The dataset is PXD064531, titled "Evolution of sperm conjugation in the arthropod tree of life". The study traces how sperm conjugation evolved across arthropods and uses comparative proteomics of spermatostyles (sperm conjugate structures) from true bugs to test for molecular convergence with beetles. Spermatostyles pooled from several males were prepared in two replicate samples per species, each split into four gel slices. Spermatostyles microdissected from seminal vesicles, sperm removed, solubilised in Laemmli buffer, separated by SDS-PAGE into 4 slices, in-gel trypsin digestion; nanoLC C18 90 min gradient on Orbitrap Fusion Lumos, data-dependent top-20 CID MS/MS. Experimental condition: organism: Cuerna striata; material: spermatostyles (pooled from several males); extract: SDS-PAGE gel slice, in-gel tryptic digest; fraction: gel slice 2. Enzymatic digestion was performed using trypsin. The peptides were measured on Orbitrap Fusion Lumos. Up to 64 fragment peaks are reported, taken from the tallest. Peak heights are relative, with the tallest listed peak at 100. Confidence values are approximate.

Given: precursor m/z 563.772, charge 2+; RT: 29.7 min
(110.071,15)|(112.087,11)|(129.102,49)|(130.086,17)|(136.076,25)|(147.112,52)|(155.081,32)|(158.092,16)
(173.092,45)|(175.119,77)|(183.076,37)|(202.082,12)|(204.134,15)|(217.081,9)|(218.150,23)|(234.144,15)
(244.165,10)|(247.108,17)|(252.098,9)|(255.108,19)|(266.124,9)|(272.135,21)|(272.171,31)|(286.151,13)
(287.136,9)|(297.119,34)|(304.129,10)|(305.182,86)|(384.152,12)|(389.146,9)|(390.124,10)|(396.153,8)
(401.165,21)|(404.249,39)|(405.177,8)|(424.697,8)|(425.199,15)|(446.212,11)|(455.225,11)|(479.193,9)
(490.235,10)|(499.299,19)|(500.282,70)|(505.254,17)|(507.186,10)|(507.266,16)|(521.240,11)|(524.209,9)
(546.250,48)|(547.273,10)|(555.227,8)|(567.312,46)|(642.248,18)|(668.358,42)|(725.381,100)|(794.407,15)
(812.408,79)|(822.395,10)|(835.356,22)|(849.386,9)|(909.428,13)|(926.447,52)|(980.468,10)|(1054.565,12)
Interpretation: EANSGTYVSAK
Match probability: 0.99
Modified residues: none
Bonds covered: 9 of 10
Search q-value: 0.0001
Protein: Alpha-carbonic anhydrase domain-containing protein (g.42335, A0A1B6GWV9)
Location: 484-494
Neutral mass: 1125.529 Da
Annotated peaks: 147.112 = y1, 218.150 = y2, 305.182 = y3, 404.249 = y4, 567.312 = y5, 668.358 = y6, 725.381 = y7, 812.408 = y8, 926.447 = y9, 129.102 = y1-H2O, 130.086 = y1-NH3, 794.407 = y8-H2O, 909.428 = y9-NH3, 980.468 = y10-NH3, 183.076 = b2-H2O, 297.119 = b3-H2O, 384.152 = b4-H2O, 173.092 = a2, 287.136 = a3, 202.082 = int. NS, 136.076 = imm(Y)